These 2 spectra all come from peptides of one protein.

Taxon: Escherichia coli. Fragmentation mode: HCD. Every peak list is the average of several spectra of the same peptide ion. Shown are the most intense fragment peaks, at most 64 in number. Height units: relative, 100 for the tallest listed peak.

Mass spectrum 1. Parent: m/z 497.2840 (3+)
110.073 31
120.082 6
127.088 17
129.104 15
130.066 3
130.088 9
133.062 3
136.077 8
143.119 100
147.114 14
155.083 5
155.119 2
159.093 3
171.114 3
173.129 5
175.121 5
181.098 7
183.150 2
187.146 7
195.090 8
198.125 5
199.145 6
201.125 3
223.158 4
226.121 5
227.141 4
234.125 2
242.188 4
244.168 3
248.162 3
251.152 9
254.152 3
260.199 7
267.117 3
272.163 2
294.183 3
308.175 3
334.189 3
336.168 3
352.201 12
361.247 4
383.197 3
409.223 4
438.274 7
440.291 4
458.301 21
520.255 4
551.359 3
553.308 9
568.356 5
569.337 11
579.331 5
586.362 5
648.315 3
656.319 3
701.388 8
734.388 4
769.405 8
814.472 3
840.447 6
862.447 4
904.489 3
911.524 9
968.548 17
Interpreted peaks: 147.11 (y1), 260.20 (y2), 361.25 (y3), 458.30 (y4), 586.36 (y5), 701.39 (y6), 814.47 (y7), 911.52 (y8), 968.55 (y9), 553.31 (y10(2+)), 171.11 (b1), 272.16 (b2), 579.33 (b5), 904.49 (b8), 129.10 (y1-H2O), 130.09 (y1-NH3), 242.19 (y2-H2O), 440.29 (y4-H2O), 569.34 (y5-NH3), 254.15 (b2-H2O), 143.12 (a1), 244.17 (a2), 127.09 (int(GP-CO)), 155.08 (int(GP)), 195.09 (int(HG)), 198.13 (int(QP-CO)), 223.16 (int(LH-CO)), 226.12 (int(QP)), 251.15 (int(LH)), 308.18 (int(LHG)), 334.19 (int(TLH-H2O)), 352.20 (int(TLH)), 383.20 (int(GPLD)), 409.22 (int(TLHG)), 110.07 (immonium H)
Hits:
1. [Carbamidomethyl]-ITLHGPLDQPTLK: 0.99

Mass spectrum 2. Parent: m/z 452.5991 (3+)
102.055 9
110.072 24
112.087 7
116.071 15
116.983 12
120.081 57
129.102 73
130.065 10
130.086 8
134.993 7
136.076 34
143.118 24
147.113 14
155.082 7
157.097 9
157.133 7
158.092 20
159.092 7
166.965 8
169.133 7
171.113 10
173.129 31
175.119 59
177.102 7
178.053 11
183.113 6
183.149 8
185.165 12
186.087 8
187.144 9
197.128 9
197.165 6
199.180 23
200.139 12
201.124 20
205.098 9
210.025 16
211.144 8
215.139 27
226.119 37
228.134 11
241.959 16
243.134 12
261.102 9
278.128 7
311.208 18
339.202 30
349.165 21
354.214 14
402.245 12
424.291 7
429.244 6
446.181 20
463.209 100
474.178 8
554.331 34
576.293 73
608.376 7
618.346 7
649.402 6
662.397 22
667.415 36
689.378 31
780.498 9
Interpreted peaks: 175.12 (y1), 278.13 (y2), 349.17 (y3), 463.21 (y4), 576.29 (y5), 689.38 (y6), 201.12 (b2), 554.33 (b6), 667.42 (b7), 780.50 (b8), 158.09 (y1-NH3), 261.10 (y2-NH3), 446.18 (y4-NH3), 183.11 (b2-H2O), 311.21 (b3-H2O), 649.40 (b7-H2O), 173.13 (a2), 155.08 (int(PG)), 186.09 (int(NA)), 200.14 (int(IN-CO)), 226.12 (int(PGA)), 228.13 (int(IN)), 339.20 (int(PGAI)), 354.21 (int(KPGA)), 112.09 (immonium R-NH3)
Hits:
1. SLKPGAILINACR: 0.99

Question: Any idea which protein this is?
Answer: Erythronate-4-phosphate dehydrogenase (pdxB, P05459).

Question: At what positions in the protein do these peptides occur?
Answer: SLKPGAILINACR (196-208), ITLHGPLDQPTLK (298-310).

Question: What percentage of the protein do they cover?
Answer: Out of 378 residues, 26; that is 7%.